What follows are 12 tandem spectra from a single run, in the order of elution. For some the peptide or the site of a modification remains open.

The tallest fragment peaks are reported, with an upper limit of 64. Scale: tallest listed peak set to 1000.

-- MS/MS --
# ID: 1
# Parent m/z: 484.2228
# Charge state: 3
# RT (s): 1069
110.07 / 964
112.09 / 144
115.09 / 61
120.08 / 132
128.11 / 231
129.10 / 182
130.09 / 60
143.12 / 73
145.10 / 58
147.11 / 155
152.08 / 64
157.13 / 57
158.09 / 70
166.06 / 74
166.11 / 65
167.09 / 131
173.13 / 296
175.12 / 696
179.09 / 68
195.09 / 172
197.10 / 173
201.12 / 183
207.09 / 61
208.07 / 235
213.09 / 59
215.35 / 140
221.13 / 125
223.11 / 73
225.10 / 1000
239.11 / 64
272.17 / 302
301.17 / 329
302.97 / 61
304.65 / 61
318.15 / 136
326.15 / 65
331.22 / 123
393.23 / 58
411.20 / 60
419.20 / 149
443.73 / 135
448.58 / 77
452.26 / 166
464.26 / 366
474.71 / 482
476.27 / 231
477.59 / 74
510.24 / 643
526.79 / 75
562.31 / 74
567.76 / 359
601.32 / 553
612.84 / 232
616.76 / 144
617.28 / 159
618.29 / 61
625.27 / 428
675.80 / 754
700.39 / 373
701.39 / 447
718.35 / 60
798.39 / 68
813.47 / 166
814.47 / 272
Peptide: VTDDSHDRYWR as its M+1 isotope
Conf.: very high, 99%
Molecular formula: C62H88N20O21 | Share of listed intensity explained: 34% | Species: Frankia alni
Assignments: 175.12: y1 | 510.24: y7++ | 567.76: y8++ | 625.27: y9++ | 675.80: y10++ | 201.12: b2 | 158.09: y1-NH3 | 616.76: y9-NH3++ | 173.13: a2 | 110.07: H immonium | 112.09: R-NH3 immonium

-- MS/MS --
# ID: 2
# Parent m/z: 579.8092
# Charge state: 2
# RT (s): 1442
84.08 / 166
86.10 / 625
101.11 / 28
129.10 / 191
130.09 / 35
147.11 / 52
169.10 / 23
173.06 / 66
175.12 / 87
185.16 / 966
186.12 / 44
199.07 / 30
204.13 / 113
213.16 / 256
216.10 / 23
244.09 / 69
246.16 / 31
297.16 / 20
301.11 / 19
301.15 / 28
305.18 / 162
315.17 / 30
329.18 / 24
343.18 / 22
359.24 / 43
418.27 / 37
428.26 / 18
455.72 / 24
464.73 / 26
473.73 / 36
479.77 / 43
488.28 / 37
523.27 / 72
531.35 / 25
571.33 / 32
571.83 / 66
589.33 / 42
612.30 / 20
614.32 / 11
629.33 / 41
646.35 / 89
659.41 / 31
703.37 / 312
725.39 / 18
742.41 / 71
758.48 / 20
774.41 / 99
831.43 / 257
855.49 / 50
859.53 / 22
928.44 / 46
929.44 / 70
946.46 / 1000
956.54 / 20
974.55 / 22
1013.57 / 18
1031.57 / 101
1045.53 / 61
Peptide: IVN(deam)GAGGTEIAR
Conf.: very high, 99%
Molecular formula: C48H83N15O18 | Share of listed intensity explained: 74% | Species: Frankia alni
Assignments: 175.12: y1 | 246.16: y2 | 359.24: y3 | 488.28: y4 | 589.33: y5 | 646.35: y6 | 703.37: y7 | 774.41: y8 | 831.43: y9 | 946.46: y10 | 473.73: y10++ | 1045.53: y11 | 523.27: y11++ | 213.16: b2 | 629.33: y6-NH3 | 315.17: y6-NH3++ | 343.18: y7-H2O++ | 928.44: y10-H2O | 929.44: y10-NH3 | 464.73: y10-H2O++ | 185.16: a2 | 173.06: int(N(deam)G) | 216.10: int(GGT) | 244.09: int(N(deam)GA) | 301.11: int(N(deam)GAG) | 86.10: L/I immonium

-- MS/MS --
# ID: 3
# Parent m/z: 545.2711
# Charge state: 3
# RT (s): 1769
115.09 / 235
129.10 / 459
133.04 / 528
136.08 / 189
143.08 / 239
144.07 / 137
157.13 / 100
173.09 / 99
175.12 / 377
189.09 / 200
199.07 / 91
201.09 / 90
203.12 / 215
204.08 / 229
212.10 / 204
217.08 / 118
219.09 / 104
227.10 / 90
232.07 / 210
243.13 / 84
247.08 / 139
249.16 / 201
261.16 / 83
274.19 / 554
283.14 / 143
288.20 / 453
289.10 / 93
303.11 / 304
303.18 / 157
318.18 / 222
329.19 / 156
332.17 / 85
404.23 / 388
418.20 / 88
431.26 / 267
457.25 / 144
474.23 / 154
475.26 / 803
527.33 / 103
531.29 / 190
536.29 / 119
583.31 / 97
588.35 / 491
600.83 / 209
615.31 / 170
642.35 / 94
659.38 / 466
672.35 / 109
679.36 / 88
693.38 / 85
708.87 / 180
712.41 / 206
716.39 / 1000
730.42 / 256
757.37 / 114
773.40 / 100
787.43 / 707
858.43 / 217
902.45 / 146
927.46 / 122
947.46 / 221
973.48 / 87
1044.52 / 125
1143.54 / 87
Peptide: DTSEGIYRPGPADVR as its M+1 isotope
Conf.: moderate, 65%
Assignments: 175.12: y1 | 274.19: y2 | 600.83: y11++ | 708.87: y13++ | 217.08: b2 | 199.07: b2-H2O | 189.09: a2 | 136.08: Y immonium

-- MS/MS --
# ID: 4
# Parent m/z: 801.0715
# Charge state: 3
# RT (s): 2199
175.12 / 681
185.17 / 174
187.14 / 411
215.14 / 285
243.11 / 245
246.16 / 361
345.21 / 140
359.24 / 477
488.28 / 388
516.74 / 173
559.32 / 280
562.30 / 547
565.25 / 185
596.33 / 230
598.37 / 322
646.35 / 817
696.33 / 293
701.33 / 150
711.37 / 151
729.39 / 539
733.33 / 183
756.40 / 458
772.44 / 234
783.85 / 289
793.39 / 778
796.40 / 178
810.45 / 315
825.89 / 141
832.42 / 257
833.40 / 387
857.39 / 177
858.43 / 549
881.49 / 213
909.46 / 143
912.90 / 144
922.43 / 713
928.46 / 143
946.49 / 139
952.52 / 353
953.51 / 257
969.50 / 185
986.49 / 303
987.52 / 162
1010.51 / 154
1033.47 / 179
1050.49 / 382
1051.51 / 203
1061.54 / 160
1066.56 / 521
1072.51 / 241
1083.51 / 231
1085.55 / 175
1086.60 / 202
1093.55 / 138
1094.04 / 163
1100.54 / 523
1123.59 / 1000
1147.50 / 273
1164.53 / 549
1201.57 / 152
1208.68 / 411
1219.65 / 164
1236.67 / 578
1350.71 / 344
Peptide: ITLNRPDAANGLNQEM(ox)SAELAR as its M+1 isotope
Conf.: very high, 99%
Molecular formula: C98H166N32O36S | Share of listed intensity explained: 67% | Species: Frankia alni
Assignments: 175.12: y1 | 246.16: y2 | 359.24: y3 | 488.28: y4 | 559.32: y5 | 646.35: y6 | 793.39: y7 | 922.43: y8 | 1050.49: y9 | 1164.53: y10 | 215.14: b2 | 598.37: b5 | 810.45: b7 | 881.49: b8 | 952.52: b9 | 1066.56: b10 | 1123.59: b11 | 562.30: b11++ | 1236.67: b12 | 1350.71: b13 | 729.39: y7-CH4SO | 858.43: y8-CH4SO | 986.49: y9-CH4SO | 1033.47: y9-NH3 | 516.74: y9-H2O++ | 1100.54: y10-CH4SO | 1147.50: y10-NH3 | 1219.65: b12-NH3 | 187.14: a2 | 1208.68: a12 | 243.11: int(NQ)

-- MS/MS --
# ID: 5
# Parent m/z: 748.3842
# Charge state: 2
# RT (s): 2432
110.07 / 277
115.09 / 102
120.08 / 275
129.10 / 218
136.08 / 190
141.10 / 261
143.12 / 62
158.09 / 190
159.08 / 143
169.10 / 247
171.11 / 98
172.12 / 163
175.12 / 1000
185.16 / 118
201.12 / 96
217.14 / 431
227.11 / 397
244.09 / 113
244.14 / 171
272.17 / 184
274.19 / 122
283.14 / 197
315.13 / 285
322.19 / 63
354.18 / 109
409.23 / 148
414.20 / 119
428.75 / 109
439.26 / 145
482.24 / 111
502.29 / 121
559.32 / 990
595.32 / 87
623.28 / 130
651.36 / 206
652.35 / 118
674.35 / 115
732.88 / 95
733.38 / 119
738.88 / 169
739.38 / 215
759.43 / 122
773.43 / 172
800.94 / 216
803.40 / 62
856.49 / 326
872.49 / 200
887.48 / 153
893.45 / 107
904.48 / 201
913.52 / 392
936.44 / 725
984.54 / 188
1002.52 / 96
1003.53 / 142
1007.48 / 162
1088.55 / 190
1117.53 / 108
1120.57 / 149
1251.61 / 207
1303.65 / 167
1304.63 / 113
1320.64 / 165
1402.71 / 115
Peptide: SRYSEVVDALAER as its M+1 isotope
Conf.: very high, 99%
Molecular formula: C63H103N19O23 | Share of listed intensity explained: 43% | Species: Frankia alni
Assignments: 175.12: y1 | 559.32: y5 | 674.35: y6 | 773.43: y7 | 872.49: y8 | 1088.55: y10 | 1251.61: y11 | 244.14: b2 | 623.28: b5 | 936.44: b8 | 1007.48: b9 | 1120.57: b10 | 1320.64: b12 | 158.09: y1-NH3 | 227.11: b2-NH3 | 803.40: b7-H2O | 738.88: prec-H2O++ | 739.38: prec-NH3++ | 136.08: Y immonium

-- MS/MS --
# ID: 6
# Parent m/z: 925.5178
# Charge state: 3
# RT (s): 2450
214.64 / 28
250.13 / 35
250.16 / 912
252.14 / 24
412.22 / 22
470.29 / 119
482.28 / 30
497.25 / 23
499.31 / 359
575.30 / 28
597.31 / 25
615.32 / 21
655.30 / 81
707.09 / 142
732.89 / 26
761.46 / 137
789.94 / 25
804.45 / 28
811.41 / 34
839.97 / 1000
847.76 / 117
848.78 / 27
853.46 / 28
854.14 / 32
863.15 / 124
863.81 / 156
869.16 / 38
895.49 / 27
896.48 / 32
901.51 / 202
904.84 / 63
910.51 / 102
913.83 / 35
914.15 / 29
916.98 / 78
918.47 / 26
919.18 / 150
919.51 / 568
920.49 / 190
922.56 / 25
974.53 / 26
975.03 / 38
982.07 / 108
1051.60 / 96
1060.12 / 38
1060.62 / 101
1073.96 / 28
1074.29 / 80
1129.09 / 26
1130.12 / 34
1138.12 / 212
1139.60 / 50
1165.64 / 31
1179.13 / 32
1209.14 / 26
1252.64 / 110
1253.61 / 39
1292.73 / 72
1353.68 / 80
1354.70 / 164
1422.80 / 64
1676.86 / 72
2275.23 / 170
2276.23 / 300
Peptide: APTAAQDRPKTDIVIQEIVIDRRPA as its M+1 isotope
Conf.: high, 90%
Molecular formula: C120H205N37O38 | Share of listed intensity explained: 57% | Species: Frankia alni
Assignments: 499.31: y4 | 250.16: y4++ | 470.29: y8++ | 761.46: y13++ | 982.07: y17++ | 1060.12: y18++ | 869.16: y23+++ | 901.51: y24+++ | 412.22: b5 | 655.30: b7 | 811.41: b8 | 1252.64: b12 | 732.89: b14++ | 853.46: b16++ | 974.53: b18++ | 2275.23: b21 | 1138.12: b21++ | 482.28: y4-NH3 | 597.31: y5-NH3 | 922.56: y8-NH3 | 1051.60: y9-NH3 | 1292.73: y11-NH3 | 252.14: b3-H2O | 919.18: prec-H2O+++ | 919.51: prec-NH3+++ | 975.03: b18++ isotope | 1060.62: y18++ isotope | 2276.23: b21 isotope

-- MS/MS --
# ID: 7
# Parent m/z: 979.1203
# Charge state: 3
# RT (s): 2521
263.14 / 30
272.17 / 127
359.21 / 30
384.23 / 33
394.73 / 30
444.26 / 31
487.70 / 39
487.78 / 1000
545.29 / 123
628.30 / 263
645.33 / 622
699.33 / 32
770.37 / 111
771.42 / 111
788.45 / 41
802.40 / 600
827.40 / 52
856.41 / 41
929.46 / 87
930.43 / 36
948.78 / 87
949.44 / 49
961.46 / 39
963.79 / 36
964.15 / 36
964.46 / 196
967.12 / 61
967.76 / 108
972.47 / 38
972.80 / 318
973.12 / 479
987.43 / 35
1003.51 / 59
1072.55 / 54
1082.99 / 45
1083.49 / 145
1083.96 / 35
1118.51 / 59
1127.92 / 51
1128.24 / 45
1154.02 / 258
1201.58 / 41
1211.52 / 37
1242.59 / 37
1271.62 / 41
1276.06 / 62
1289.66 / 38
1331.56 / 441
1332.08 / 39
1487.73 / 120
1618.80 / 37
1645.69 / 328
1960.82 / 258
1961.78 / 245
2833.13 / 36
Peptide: GAVREDAAGC(cam)TQDAQDAEDSVAAAFRPR as its M+1 isotope
Conf.: very high, 99%
Molecular formula: C118H188N40O46S | Share of listed intensity explained: 75% | Species: Frankia alni
Assignments: 272.17: y2 | 359.21: y6++ | 788.45: y7 | 394.73: y7++ | 444.26: y8++ | 487.78: y9++ | 545.29: y10++ | 1289.66: y12 | 645.33: y12++ | 802.40: y15++ | 1082.99: y20++ | 1118.51: y21++ | 1154.02: y22++ | 1211.52: y23++ | 1276.06: y24++ | 384.23: b4 | 628.30: b6 | 699.33: b7 | 770.37: b8 | 827.40: b9 | 987.43: b10 | 1331.56: b13 | 1645.69: b16 | 1960.82: b19 | 1332.08: b26++ | 771.42: y7-NH3 | 1072.55: y10-NH3 | 1201.58: y11-NH3 | 1271.62: y12-H2O | 973.12: prec-NH3+++ | 1083.49: y20++ isotope

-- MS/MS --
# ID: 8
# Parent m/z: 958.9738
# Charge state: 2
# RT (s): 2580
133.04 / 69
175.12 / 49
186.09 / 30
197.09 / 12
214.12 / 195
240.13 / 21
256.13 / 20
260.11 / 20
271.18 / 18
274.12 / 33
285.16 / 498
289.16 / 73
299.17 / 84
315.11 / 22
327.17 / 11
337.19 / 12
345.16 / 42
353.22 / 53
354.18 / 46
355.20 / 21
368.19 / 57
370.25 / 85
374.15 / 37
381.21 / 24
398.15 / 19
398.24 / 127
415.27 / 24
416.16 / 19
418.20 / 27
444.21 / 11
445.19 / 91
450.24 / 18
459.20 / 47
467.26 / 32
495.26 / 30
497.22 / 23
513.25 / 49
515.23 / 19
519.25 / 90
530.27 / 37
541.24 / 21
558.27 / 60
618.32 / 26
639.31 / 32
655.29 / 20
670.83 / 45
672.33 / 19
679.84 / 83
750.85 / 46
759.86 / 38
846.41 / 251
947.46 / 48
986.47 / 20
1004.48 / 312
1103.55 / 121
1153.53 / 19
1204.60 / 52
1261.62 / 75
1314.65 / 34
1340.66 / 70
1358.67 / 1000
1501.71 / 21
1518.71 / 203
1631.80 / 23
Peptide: VNALC(cam)PGTVGTPMVTENR as its M+1 isotope
Conf.: very high, 99%
Molecular formula: C79H134N24O27S2 | Share of listed intensity explained: 85% | Species: Frankia alni
Assignments: 175.12: y1 | 289.16: y2 | 418.20: y3 | 519.25: y4 | 618.32: y5 | 846.41: y7 | 947.46: y8 | 1004.48: y9 | 1103.55: y10 | 1204.60: y11 | 1261.62: y12 | 1358.67: y13 | 679.84: y13++ | 1518.71: y14 | 759.86: y14++ | 1631.80: y15 | 214.12: b2 | 285.16: b3 | 398.24: b4 | 558.27: b5 | 986.47: y9-H2O | 1340.66: y13-H2O | 670.83: y13-H2O++ | 750.85: y14-H2O++ | 197.09: b2-NH3 | 381.21: b4-NH3 | 541.24: b5-NH3 | 370.25: a4 | 530.27: a5 | 186.09: int(NA) | 256.13: int(PGT) | 274.12: int(LC(cam)) | 299.17: int(NAL) | 315.11: int(C(cam)PG) | 345.16: int(ALC(cam)) | 355.20: int(PGTV) | 416.16: int(C(cam)PGT) | 444.21: int(VTEN) | 459.20: int(NALC(cam)) | 133.04: C(cam) immonium

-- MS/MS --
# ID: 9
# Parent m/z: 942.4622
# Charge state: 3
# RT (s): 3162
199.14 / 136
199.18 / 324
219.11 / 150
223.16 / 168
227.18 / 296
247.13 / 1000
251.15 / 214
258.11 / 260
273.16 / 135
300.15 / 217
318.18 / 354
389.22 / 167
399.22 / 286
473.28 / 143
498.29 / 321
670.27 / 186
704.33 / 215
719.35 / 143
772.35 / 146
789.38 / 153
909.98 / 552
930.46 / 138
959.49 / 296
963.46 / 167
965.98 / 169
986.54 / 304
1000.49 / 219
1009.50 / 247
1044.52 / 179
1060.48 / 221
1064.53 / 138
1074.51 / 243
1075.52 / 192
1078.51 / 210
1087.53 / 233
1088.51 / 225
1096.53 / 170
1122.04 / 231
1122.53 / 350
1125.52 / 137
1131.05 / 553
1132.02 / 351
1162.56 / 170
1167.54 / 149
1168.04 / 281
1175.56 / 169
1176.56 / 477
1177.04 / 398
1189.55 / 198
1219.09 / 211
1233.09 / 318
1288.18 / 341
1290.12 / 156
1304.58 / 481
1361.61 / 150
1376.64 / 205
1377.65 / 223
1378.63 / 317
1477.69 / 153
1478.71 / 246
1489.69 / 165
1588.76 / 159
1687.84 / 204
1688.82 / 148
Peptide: VAFAEADVRDDDGKVVATASSSC(cam)LILD as its M+1 isotope
Conf.: very high, 99%
Molecular formula: C119H194N32O45S | Share of listed intensity explained: 39% | Species: Frankia alni
Assignments: 247.13: y2 | 318.18: b3 | 389.22: b4 | 704.33: b7 | 959.49: b9 | 1074.51: b10 | 1189.55: b11 | 1304.58: b12 | 1361.61: b13 | 1489.69: b14 | 1588.76: b15 | 1687.84: b16 | 930.46: b18++ | 965.98: b19++ | 1009.50: b20++ | 1096.53: b22++ | 1176.56: b23++ | 1233.09: b24++ | 789.38: y7-H2O | 1000.49: b20-H2O++ | 1087.53: b22-H2O++ | 1167.54: b23-H2O++ | 1168.04: b23-NH3++

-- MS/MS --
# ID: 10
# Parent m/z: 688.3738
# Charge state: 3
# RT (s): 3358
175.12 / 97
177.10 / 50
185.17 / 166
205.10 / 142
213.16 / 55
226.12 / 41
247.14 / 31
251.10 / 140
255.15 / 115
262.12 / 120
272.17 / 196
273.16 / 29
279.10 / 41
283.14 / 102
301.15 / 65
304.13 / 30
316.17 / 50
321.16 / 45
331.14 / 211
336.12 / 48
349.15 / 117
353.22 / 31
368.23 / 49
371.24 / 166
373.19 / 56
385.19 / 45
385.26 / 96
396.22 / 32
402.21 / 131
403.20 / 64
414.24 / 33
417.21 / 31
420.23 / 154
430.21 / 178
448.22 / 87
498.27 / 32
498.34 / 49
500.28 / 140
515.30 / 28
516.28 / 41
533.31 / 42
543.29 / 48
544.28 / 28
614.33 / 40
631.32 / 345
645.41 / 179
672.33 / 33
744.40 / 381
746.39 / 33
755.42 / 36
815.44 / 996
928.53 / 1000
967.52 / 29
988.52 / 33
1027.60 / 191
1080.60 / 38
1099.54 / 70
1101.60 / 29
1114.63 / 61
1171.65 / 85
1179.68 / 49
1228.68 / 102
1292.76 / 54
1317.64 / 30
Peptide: LRELQDETGGFAVFIPLR as its M+2 isotope
Conf.: high, 85%
Molecular formula: C94H149N25O27 | Share of listed intensity explained: 10% | Species: Frankia alni
Assignments: 175.12: y1 | 385.26: y3 | 498.34: y4 | 645.41: y5 | 1099.54: b10 | 1317.64: b12 | 368.23: y3-NH3 | 371.24: a3

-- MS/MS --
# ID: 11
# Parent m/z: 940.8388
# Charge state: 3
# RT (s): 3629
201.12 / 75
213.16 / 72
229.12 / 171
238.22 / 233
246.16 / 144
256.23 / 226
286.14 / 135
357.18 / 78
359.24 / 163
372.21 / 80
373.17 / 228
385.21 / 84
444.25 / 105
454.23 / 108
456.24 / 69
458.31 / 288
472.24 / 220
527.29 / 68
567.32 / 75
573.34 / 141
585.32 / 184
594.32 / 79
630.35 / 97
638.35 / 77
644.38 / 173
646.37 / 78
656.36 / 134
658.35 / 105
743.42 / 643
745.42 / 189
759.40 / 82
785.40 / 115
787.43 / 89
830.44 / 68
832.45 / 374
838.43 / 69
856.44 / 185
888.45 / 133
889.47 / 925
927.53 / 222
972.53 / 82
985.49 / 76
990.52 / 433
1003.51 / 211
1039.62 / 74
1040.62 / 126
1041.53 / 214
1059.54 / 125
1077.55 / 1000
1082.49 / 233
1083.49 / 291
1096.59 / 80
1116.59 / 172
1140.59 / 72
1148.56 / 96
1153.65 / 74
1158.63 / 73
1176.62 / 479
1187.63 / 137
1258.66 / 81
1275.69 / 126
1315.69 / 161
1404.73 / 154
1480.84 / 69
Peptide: SGLDVLAEAFLAAGVEVVSTGSTADVLAR as its M+2 isotope
Conf.: very high, 99%
Molecular formula: C123H204N32O43 | Share of listed intensity explained: 66% | Species: Frankia alni
Assignments: 246.16: y2 | 359.24: y3 | 458.31: y4 | 573.34: y5 | 644.38: y6 | 745.42: y7 | 832.45: y8 | 889.47: y9 | 990.52: y10 | 1077.55: y11 | 1176.62: y12 | 1275.69: y13 | 638.35: y13++ | 1404.73: y14 | 373.17: b4 | 472.24: b5 | 585.32: b6 | 656.36: b7 | 785.40: b8 | 856.44: b9 | 1003.51: b10 | 1116.59: b11 | 1187.63: b12 | 1258.66: b13 | 1315.69: b14 | 1059.54: y11-H2O | 454.23: b5-H2O | 567.32: b6-H2O | 838.43: b9-H2O | 201.12: int(LD-CO) | 213.16: int(VL) | 229.12: int(LD) | 286.14: int(GLD) | 357.18: int(AGVE) | 385.21: int(GLDV)

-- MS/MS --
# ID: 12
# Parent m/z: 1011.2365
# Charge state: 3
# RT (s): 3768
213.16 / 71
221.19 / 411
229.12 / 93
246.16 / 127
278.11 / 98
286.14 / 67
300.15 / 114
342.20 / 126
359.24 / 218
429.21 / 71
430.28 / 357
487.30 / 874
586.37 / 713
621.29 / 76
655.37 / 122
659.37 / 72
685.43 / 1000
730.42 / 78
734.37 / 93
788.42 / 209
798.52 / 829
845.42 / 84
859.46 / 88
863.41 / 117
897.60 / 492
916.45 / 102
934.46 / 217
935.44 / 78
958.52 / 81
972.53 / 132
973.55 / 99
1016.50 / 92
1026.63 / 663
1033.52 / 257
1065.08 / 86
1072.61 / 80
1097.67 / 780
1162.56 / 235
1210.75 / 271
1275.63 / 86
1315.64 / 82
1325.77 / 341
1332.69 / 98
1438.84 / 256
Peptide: YNTELLEAVELGFLLDLAEVLVVGALAR as its M+1 isotope
Conf.: very high, 99%
Molecular formula: C140H228N32O42 | Share of listed intensity explained: 84% | Species: Frankia alni
Assignments: 246.16: y2 | 359.24: y3 | 430.28: y4 | 487.30: y5 | 586.37: y6 | 685.43: y7 | 798.52: y8 | 897.60: y9 | 1026.63: y10 | 1097.67: y11 | 1210.75: y12 | 1325.77: y13 | 1438.84: y14 | 278.11: b2 | 621.29: b5 | 734.37: b6 | 863.41: b7 | 934.46: b8 | 1033.52: b9 | 1162.56: b10 | 1275.63: b11 | 1332.69: b12 | 845.42: b7-H2O | 916.45: b8-H2O | 1016.50: b9-NH3 | 1315.64: b12-NH3 | 213.16: int(VL) | 229.12: int(VE) | 300.15: int(EAV) | 342.20: int(VEL)

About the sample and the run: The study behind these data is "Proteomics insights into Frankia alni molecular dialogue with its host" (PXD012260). The biological source of the sample is Frankia alni ACN14a. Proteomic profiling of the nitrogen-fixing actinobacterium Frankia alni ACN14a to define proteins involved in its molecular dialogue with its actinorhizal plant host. Conditions of this sample: strain: ACN14a. The digesting enzyme was trypsin. The mass spectrometer used for acquisition was Q Exactive.